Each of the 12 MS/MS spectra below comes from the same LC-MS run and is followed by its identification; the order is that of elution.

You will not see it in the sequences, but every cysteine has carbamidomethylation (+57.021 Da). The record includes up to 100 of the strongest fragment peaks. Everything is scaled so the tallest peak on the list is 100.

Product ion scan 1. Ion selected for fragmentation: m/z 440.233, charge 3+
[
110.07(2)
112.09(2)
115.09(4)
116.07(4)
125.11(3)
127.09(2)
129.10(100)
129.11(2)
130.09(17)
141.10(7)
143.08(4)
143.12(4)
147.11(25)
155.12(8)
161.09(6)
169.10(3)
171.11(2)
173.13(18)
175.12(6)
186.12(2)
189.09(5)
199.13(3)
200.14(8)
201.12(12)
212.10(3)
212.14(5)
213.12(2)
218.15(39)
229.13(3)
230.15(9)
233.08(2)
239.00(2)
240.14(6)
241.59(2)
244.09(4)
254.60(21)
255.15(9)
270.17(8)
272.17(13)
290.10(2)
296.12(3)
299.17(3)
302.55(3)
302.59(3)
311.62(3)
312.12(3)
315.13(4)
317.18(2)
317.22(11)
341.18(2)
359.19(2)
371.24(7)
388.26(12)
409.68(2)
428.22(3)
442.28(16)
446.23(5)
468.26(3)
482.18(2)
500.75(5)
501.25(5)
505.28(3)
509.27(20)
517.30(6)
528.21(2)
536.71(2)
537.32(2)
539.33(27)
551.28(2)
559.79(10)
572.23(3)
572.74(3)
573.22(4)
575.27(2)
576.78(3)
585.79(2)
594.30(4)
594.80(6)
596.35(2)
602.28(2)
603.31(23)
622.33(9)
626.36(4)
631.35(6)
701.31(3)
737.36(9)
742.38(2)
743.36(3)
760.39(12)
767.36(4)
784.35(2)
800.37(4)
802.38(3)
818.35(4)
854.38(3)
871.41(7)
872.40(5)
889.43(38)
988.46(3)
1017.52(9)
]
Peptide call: LSTKEENEAVAK (confidence 0.99)
Calculated mass: 1317.6776 Da | Backbone bonds with an ion: 11 of 11 | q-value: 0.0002 | Organism: Tenebrio molitor
Annotation:
  147.11 y1
  218.15 y2
  317.22 y3
  388.26 y4
  517.30 y5
  631.35 y6
  760.39 y7
  889.43 y8
  1017.52 y9
  509.27 y9 2+
  559.79 y10 2+
  603.31 y11 2+
  201.12 b2
  551.28 b10 2+
  129.10 y1-H2O
  130.09 y1-NH3
  200.14 y2-H2O
  742.38 y7-H2O
  743.36 y7-NH3
  871.41 y8-H2O
  872.40 y8-NH3
  500.75 y9-NH3 2+
  594.30 y11-H2O 2+
  594.80 y11-NH3 2+
  173.13 a2
  299.17 internal STK-H2O
  315.13 internal NEA
  317.18 internal STK
  341.18 internal TKE-H2O
  359.19 internal TKE
  446.23 internal STKE
  501.25 y9-NH3 2+ iso1

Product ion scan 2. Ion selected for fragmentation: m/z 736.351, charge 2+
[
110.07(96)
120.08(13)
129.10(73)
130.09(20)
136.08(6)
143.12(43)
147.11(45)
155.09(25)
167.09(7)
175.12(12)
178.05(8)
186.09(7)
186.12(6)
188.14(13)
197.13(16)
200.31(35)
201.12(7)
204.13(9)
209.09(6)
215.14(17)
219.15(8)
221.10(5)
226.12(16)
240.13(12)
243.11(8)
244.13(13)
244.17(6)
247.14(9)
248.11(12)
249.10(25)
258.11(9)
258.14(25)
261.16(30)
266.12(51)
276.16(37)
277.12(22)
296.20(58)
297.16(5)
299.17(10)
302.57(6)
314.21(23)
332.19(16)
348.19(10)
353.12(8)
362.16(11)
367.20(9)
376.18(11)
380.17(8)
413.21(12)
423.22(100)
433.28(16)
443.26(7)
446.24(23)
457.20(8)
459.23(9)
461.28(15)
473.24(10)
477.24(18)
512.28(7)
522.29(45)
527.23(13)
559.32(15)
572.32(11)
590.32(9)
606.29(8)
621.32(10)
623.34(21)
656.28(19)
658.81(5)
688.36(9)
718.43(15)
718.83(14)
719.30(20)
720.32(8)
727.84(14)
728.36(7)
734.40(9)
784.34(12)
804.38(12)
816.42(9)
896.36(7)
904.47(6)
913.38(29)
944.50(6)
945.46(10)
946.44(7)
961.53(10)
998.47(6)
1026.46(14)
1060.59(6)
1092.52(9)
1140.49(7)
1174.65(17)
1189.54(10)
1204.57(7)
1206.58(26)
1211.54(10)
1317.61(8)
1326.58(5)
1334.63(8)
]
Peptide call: HQNFEQELNANK (confidence 0.99)
Calculated mass: 1470.6852 Da | Backbone bonds with an ion: 11 of 11 | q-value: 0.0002 | Organism: Tenebrio molitor
Annotation:
  147.11 y1
  261.16 y2
  332.19 y3
  446.24 y4
  559.32 y5
  688.36 y6
  816.42 y7
  945.46 y8
  473.24 y8 2+
  1092.52 y9
  1206.58 y10
  1334.63 y11
  266.12 b2
  380.17 b3
  527.23 b4
  656.28 b5
  784.34 b6
  913.38 b7
  457.20 b7 2+
  1026.46 b8
  1140.49 b9
  1211.54 b10
  606.29 b10 2+
  129.10 y1-H2O
  130.09 y1-NH3
  244.13 y2-NH3
  1189.54 y10-NH3
  1317.61 y11-NH3
  658.81 y11-H2O 2+
  248.11 b2-H2O
  249.10 b2-NH3
  362.16 b3-H2O
  896.36 b7-NH3
  998.47 a8
  727.84 parent-NH3 2+
  299.17 internal LNA
  413.21 internal LNAN
  110.07 imm H
  120.08 imm F

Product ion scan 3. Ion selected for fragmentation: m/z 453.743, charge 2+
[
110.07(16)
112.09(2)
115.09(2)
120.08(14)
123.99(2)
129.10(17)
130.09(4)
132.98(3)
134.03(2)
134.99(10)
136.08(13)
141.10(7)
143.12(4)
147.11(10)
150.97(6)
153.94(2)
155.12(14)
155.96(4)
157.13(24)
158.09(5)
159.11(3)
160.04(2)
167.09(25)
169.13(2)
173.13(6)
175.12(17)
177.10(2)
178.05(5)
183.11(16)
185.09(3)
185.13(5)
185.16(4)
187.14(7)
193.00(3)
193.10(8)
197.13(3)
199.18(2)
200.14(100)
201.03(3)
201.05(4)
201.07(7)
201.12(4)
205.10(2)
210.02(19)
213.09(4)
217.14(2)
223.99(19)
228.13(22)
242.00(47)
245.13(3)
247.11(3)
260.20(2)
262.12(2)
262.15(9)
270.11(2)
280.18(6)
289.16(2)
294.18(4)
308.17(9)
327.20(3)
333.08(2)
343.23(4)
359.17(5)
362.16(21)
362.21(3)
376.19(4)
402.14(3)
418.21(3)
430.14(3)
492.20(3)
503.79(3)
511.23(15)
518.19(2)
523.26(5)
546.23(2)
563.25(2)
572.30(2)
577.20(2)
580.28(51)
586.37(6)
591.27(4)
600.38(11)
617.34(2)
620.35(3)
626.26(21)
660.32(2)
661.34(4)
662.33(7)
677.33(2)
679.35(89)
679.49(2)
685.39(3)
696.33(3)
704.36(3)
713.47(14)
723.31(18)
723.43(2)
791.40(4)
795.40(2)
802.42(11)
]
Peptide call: NIVGFNSR (confidence 0.99)
Calculated mass: 905.4719 Da | Backbone bonds with an ion: 6 of 7 | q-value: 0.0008 | Organism: Tenebrio molitor
Annotation:
  175.12 y1
  262.15 y2
  376.19 y3
  523.26 y4
  580.28 y5
  679.35 y6
  228.13 b2
  327.20 b3
  158.09 y1-NH3
  245.13 y2-NH3
  359.17 y3-NH3
  661.34 y6-H2O
  662.33 y6-NH3
  200.14 a2
  112.09 imm R-NH3
  120.08 imm F

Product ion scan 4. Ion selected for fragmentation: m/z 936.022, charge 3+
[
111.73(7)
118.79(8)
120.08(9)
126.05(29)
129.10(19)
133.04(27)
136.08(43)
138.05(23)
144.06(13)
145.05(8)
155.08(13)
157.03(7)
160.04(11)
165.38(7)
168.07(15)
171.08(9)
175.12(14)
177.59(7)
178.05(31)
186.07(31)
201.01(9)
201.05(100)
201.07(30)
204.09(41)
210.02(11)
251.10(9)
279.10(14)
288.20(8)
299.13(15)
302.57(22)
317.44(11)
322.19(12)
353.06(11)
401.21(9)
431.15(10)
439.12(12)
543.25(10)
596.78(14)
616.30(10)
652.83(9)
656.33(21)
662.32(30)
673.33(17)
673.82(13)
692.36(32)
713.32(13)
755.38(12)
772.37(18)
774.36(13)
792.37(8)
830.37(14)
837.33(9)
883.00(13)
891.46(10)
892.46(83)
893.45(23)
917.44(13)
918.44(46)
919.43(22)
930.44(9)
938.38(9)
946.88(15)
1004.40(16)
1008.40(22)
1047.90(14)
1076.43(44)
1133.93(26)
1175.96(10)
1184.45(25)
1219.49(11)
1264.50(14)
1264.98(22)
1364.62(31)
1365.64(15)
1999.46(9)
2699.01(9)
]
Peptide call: YDCTDGSDENRCNPNGCEPNEFR (confidence 0.90)
Calculated mass: 2805.0450 Da | Backbone bonds with an ion: 12 of 22 | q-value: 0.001 | Organism: Tenebrio molitor
Annotation:
  175.12 y1
  322.19 y2
  662.32 y5
  1008.40 y8
  1219.49 y10
  946.88 y15 2+
  1004.40 y16 2+
  1047.90 y17 2+
  1076.43 y18 2+
  1133.93 y19 2+
  1184.45 y20 2+
  1264.50 y21 2+
  279.10 b2
  439.12 b3
  774.36 y6-NH3
  938.38 y15-NH3 2+
  1175.96 y20-NH3 2+
  251.10 a2
  120.08 imm F
  133.04 imm C(cam)
  136.08 imm Y

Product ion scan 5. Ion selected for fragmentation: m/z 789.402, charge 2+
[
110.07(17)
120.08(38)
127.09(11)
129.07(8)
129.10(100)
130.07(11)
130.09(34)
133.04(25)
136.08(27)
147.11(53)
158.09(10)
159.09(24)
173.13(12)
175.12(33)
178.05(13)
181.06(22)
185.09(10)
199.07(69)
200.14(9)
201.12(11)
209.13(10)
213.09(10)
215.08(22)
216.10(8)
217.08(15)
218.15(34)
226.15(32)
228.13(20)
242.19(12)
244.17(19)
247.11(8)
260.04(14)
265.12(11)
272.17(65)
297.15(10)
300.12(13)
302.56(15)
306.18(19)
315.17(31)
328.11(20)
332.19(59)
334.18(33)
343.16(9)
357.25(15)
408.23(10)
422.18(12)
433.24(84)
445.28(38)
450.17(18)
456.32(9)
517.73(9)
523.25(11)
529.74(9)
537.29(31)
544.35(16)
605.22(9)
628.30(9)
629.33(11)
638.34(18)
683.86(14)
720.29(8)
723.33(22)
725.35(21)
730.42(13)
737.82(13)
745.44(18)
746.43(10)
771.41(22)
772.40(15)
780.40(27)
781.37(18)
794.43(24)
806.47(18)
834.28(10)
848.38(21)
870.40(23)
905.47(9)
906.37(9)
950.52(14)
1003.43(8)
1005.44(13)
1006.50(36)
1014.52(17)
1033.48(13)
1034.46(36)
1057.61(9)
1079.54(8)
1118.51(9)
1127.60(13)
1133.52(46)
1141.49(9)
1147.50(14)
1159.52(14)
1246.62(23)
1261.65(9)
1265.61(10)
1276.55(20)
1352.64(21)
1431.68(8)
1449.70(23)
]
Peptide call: KPSGEEGYWVINAK (confidence 0.99)
Calculated mass: 1576.7886 Da | Backbone bonds with an ion: 12 of 13 | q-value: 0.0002 | Organism: Tenebrio molitor
Annotation:
  147.11 y1
  218.15 y2
  332.19 y3
  445.28 y4
  544.35 y5
  730.42 y6
  950.52 y8
  1079.54 y9
  1265.61 y11
  1352.64 y12
  1449.70 y13
  725.35 y13 2+
  226.15 b2
  628.30 b6
  343.16 b7 2+
  848.38 b8
  1034.46 b9
  517.73 b9 2+
  1133.52 b10
  1246.62 b11
  1431.68 b13
  129.10 y1-H2O
  130.09 y1-NH3
  200.14 y2-H2O
  201.12 y2-NH3
  315.17 y3-NH3
  209.13 b2-NH3
  780.40 parent-H2O 2+
  136.08 imm Y
  159.09 imm W

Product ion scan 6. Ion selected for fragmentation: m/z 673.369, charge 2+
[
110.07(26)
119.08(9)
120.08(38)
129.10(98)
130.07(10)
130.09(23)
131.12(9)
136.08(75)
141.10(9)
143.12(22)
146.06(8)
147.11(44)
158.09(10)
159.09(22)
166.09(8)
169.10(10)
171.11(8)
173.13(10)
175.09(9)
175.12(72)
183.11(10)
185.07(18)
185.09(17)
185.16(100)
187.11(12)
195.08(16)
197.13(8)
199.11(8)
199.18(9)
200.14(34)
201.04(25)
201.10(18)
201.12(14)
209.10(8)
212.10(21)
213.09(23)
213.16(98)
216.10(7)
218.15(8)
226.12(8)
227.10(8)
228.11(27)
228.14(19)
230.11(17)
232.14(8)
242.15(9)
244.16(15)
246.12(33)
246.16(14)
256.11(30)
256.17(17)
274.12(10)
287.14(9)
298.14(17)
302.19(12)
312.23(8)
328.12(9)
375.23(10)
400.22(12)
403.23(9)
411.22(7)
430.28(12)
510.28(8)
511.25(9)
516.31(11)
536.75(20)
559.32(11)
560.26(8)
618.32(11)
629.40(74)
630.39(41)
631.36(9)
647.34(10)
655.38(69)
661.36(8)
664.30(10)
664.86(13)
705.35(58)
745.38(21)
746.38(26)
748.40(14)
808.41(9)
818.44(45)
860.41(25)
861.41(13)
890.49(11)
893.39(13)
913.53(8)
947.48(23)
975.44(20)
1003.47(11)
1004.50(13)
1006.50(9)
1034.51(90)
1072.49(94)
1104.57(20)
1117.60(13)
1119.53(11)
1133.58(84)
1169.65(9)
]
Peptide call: VIVSEISNESLR (confidence 0.99)
Calculated mass: 1344.7249 Da | Backbone bonds with an ion: 8 of 11 | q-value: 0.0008 | Organism: Tenebrio molitor
Annotation:
  175.12 y1
  375.23 y3
  618.32 y5
  705.35 y6
  818.44 y7
  947.48 y8
  1034.51 y9
  1133.58 y10
  213.16 b2
  312.23 b3
  158.09 y1-NH3
  185.16 a2
  664.86 parent-NH3 2+

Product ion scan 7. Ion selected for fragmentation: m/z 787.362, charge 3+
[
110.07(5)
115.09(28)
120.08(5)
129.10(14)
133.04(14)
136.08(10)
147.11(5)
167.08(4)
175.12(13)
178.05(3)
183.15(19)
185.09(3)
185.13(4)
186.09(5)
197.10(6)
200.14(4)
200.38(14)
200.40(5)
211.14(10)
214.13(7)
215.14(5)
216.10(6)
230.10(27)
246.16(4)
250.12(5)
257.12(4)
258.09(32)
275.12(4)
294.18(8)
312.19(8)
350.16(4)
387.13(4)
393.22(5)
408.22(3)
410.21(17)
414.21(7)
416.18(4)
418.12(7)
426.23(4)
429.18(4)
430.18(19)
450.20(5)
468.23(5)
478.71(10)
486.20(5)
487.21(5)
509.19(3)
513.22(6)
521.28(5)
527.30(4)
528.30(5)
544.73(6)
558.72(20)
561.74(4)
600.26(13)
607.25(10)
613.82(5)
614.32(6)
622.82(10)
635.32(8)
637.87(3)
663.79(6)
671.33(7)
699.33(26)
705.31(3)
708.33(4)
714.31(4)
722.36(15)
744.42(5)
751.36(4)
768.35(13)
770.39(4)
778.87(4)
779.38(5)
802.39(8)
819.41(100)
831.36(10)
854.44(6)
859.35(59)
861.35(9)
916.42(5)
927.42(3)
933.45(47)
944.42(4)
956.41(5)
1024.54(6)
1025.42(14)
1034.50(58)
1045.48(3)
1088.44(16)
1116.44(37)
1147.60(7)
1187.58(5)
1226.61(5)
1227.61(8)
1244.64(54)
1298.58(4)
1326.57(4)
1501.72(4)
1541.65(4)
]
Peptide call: GRPCEVCPCPLTNPSNQFAR (confidence 0.99)
Calculated mass: 2359.0620 Da | Backbone bonds with an ion: 16 of 19 | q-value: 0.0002 | Organism: Tenebrio molitor
Annotation:
  175.12 y1
  246.16 y2
  393.22 y3
  521.28 y4
  635.32 y5
  722.36 y6
  819.41 y7
  410.21 y7 2+
  933.45 y8
  1034.50 y9
  1147.60 y10
  1244.64 y11
  622.82 y11 2+
  1501.72 y13
  751.36 y13 2+
  214.13 b2
  600.26 b5
  699.33 b6
  350.16 b6 2+
  859.35 b7
  430.18 b7 2+
  956.41 b8
  478.71 b8 2+
  1116.44 b9
  558.72 b9 2+
  607.25 b10 2+
  1326.57 b11
  663.79 b11 2+
  714.31 b12 2+
  1541.65 b13
  802.39 y7-NH3
  916.42 y8-NH3
  1226.61 y11-H2O
  1227.61 y11-NH3
  613.82 y11-H2O 2+
  197.10 b2-NH3
  705.31 b12-H2O 2+
  671.33 a6
  831.36 a7
  1088.44 a9
  1298.58 a11
  167.08 internal PS-H2O
  183.15 internal PL-CO
  185.09 internal PS
  211.14 internal PL
  215.14 internal LT
  216.10 internal TN
  230.10 internal PC-CO
  258.09 internal PC
  294.18 internal PLT-H2O
  312.19 internal PLT
  387.13 internal PCE
  418.12 internal CPC
  426.23 internal PLTN
  486.20 internal PCEV
  120.08 imm F
  133.04 imm C(cam)
  614.32 y11-H2O 2+ iso1

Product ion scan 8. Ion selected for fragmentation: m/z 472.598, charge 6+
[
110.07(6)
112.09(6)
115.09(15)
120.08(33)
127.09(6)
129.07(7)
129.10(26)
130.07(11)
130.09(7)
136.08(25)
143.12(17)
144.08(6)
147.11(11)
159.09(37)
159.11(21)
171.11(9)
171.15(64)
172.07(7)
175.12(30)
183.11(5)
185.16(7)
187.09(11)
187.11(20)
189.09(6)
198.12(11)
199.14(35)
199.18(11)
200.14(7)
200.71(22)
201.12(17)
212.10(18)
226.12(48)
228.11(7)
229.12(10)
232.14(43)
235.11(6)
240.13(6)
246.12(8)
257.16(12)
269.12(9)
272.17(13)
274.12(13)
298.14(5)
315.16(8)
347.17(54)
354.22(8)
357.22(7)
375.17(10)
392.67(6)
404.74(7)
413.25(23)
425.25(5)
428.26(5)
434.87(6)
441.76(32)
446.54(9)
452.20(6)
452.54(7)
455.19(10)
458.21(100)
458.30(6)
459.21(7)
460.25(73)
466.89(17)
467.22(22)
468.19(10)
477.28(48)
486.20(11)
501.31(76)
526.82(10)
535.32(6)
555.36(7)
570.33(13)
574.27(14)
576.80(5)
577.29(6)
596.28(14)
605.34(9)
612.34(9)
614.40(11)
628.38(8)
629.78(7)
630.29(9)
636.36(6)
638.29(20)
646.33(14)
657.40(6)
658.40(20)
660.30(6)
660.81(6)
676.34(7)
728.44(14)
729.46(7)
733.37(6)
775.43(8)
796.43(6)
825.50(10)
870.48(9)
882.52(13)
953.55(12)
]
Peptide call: VVISRPTGPSGQGNLDISVAGPNIPTKR (confidence 0.90)
Calculated mass: 2829.5461 Da | Backbone bonds with an ion: 11 of 27 | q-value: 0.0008
Annotation:
  175.12 y1
  501.31 y4
  614.40 y5
  728.44 y6
  825.50 y7
  413.25 y7 2+
  882.52 y8
  441.76 y8 2+
  953.55 y9
  477.28 y9 2+
  526.82 y10 2+
  570.33 y11 2+
  199.14 b2
  555.36 b5
  404.74 y7-NH3 2+
  171.15 a2
  226.12 internal AGP
  269.12 internal GPN
  357.22 internal ISR
  112.09 imm R-NH3

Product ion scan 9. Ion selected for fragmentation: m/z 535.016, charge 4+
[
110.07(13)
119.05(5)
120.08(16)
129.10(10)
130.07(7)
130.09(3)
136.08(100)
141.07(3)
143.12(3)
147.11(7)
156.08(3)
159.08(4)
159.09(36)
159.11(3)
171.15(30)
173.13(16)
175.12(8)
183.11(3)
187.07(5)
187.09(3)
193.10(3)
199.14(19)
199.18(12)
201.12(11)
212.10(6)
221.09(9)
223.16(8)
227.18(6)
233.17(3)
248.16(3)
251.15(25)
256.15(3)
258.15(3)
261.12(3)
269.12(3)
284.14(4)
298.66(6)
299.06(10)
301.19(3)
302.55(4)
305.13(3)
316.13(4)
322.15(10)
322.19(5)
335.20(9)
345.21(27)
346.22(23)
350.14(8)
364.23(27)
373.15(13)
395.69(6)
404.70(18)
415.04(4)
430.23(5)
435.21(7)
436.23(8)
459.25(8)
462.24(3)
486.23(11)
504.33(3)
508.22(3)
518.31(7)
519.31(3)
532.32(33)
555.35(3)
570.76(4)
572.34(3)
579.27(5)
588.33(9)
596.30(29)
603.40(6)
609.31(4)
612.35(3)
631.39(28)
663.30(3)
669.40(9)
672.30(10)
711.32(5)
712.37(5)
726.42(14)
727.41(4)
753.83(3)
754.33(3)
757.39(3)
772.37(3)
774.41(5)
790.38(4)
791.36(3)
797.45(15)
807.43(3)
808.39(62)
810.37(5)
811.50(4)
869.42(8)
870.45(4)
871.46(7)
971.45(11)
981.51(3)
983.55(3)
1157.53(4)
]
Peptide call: HLLPAVYGEWYPDHHFR (confidence 0.99)
Calculated mass: 2136.0330 Da | Backbone bonds with an ion: 11 of 16 | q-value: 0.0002
Annotation:
  175.12 y1
  459.25 y3
  596.30 y4
  298.66 y4 2+
  808.39 y6
  404.70 y6 2+
  971.45 y7
  486.23 y7 2+
  1157.53 y8
  579.27 y8 2+
  672.30 y10 2+
  753.83 y11 2+
  251.15 b2
  364.23 b3
  532.32 b5
  631.39 b6
  790.38 y6-H2O
  791.36 y6-NH3
  395.69 y6-H2O 2+
  570.76 y8-NH3 2+
  346.22 b3-H2O
  223.16 a2
  504.33 a5
  159.08 internal GE-CO
  187.07 internal GE
  193.10 internal YG-CO
  199.18 internal LL-CO
  221.09 internal YG
  227.18 internal LL
  261.12 internal YP
  316.13 internal EW
  350.14 internal YGE
  373.15 internal GEW
  110.07 imm H
  120.08 imm F
  136.08 imm Y
  159.09 imm W
  754.33 y11 2+ iso1

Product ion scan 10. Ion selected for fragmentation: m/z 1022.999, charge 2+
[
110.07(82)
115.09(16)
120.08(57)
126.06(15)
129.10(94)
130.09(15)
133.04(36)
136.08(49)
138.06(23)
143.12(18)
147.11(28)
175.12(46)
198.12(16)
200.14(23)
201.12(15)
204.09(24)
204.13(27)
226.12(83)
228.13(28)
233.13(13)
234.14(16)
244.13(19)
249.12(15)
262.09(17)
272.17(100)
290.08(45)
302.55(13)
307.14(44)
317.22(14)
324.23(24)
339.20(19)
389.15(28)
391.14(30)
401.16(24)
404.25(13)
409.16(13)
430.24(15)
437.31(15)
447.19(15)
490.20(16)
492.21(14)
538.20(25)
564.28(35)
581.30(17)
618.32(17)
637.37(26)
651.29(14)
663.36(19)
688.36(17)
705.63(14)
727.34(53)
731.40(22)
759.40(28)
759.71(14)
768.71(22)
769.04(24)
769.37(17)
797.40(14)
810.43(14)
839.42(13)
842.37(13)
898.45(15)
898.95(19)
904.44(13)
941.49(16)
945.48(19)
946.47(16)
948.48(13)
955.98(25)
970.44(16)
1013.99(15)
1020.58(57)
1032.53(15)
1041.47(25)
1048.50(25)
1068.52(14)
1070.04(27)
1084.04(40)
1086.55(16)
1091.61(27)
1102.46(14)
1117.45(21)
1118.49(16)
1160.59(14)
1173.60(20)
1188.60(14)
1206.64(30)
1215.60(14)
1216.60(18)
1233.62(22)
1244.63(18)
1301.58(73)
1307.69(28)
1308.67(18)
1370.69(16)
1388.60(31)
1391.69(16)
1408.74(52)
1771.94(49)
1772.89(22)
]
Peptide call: FTCEVTTDAPLFSTAAVSK (confidence 0.99)
Calculated mass: 2043.9823 Da | Backbone bonds with an ion: 13 of 18 | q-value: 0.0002 | Organism: Tenebrio molitor
Annotation:
  147.11 y1
  234.14 y2
  404.25 y4
  663.36 y7
  810.43 y8
  1020.58 y10
  1091.61 y11
  1206.64 y12
  1307.69 y13
  1408.74 y14
  898.95 y17 2+
  249.12 b2
  409.16 b3
  538.20 b4
  129.10 y1-H2O
  130.09 y1-NH3
  1391.69 y14-NH3
  391.14 b3-H2O
  1013.99 parent-H2O 2+
  120.08 imm F
  133.04 imm C(cam)

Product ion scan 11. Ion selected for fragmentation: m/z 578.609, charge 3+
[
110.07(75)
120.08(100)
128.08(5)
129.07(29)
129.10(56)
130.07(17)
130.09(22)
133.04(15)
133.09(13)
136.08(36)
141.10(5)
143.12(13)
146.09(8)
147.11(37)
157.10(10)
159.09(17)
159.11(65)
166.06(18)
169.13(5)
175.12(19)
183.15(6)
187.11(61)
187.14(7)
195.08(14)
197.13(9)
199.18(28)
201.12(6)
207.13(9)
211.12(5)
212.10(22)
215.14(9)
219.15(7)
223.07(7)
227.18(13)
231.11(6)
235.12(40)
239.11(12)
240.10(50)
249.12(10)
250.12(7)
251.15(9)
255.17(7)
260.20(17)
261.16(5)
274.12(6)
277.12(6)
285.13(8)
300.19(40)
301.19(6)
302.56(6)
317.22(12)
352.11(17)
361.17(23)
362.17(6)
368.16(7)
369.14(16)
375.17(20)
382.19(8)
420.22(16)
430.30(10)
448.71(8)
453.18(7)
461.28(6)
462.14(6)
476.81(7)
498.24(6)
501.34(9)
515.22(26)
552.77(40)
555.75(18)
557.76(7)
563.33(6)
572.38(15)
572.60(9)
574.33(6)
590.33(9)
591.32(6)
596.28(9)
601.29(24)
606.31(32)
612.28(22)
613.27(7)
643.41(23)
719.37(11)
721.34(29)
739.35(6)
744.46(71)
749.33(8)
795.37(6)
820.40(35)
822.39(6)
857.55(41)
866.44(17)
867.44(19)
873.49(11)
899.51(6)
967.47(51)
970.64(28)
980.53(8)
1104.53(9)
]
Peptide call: QQEFPHFVDWCLK (confidence 0.99)
Calculated mass: 1732.8032 Da | Backbone bonds with an ion: 10 of 12 | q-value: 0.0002
Annotation:
  147.11 y1
  260.20 y2
  420.22 y3
  606.31 y4
  721.34 y5
  361.17 y5 2+
  820.40 y6
  967.47 y7
  1104.53 y8
  552.77 y8 2+
  601.29 y9 2+
  739.35 y11 2+
  129.10 y1-H2O
  130.09 y1-NH3
  239.11 b2-H2O
  240.10 b2-NH3
  368.16 b3-H2O
  369.14 b3-NH3
  515.22 b4-H2O
  612.28 b5-H2O
  749.33 b6-H2O
  375.17 b6-H2O 2+
  448.71 b7-H2O 2+
  498.24 b8-H2O 2+
  555.75 b9-H2O 2+
  572.60 parent-H2O 3+
  207.13 internal PH-CO
  235.12 internal PH
  249.12 internal EF-CO
  274.12 internal CL
  277.12 internal EF
  285.13 internal HF
  362.17 internal FVD
  382.19 internal FPH
  462.14 internal DWC
  596.28 internal PHFVD
  110.07 imm H
  120.08 imm F
  133.04 imm C(cam)
  159.09 imm W

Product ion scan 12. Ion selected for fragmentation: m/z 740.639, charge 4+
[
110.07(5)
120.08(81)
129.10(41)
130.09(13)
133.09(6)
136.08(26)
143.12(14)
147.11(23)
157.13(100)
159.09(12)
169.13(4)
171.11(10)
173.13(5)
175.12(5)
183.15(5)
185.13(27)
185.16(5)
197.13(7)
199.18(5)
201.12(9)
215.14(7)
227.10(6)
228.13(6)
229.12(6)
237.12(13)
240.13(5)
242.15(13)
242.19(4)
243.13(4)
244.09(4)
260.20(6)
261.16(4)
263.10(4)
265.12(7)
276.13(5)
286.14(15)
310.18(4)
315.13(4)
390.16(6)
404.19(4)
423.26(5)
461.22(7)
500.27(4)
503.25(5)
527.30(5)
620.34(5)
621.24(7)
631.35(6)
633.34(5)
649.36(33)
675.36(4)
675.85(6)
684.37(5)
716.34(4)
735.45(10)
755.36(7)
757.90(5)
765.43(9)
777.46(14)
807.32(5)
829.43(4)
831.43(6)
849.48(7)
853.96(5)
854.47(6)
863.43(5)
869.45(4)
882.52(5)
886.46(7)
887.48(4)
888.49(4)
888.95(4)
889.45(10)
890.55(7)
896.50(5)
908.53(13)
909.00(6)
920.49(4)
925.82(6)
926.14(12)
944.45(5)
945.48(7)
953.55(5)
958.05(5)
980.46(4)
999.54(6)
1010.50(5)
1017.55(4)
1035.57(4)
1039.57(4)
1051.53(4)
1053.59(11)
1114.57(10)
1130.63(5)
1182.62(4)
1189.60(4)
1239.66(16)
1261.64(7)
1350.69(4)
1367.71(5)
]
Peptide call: AIGLDLTEKEIDFFQGEYLKPEYLK (confidence 0.99)
Calculated mass: 2958.5266 Da | Backbone bonds with an ion: 16 of 24 | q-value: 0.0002
Annotation:
  147.11 y1
  260.20 y2
  423.26 y3
  649.36 y5
  777.46 y6
  890.55 y7
  1053.59 y8
  527.30 y8 2+
  1239.66 y10
  620.34 y10 2+
  1367.71 y11
  684.37 y11 2+
  757.90 y12 2+
  831.43 y13 2+
  888.95 y14 2+
  945.48 y15 2+
  925.82 y23 3+
  185.13 b2
  242.15 b3
  889.45 b16 2+
  1350.69 b23 2+
  129.10 y1-H2O
  130.09 y1-NH3
  242.19 y2-H2O
  631.35 y5-H2O
  675.36 y11-H2O 2+
  675.85 y11-NH3 2+
  157.13 a2
  143.12 internal IG-CO
  171.11 internal IG
  197.13 internal LT-H2O
  201.12 internal LD-CO
  215.14 internal LT
  227.10 internal PE
  229.12 internal LD
  243.13 internal EI
  263.10 internal DF
  276.13 internal FQ
  286.14 internal GLD
  315.13 internal QGE
  500.27 internal EKEI
  503.25 internal PEYL
  120.08 imm F
  136.08 imm Y

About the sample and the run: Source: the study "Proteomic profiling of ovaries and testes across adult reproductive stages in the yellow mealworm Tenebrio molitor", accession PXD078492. Origin (species): Tenebrio molitor. Experimental condition: material: ovary; time: 1 days post-eclosion. The protease used was trypsin. Mass spectrometer Q Exactive HF, fragmentation HCD.